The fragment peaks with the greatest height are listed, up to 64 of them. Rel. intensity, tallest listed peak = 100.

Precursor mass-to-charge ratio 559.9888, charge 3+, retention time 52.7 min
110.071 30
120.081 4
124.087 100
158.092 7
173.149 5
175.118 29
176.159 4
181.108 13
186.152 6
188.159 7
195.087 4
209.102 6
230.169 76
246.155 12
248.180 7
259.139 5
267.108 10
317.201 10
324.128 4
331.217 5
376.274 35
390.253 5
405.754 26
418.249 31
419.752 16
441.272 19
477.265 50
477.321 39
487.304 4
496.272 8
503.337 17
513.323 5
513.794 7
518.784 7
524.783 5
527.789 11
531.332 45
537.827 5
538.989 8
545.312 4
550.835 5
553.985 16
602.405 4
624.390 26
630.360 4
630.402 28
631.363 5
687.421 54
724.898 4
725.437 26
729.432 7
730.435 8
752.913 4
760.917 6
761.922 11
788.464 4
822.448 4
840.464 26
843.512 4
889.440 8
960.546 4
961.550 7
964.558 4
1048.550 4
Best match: no peptide assigned

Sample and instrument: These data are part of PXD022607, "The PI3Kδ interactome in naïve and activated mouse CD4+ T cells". In terms of species, the sample is from Mus musculus. The sample: material: CD4+ T cell blasts; extract: streptavidin affinity purification; mixed: p110δ-AviTag vs control pull-down, unstimulated vs TCR-stimulated. Digest: trypsin. Spectra were recorded on Q Exactive Plus using HCD fragmentation.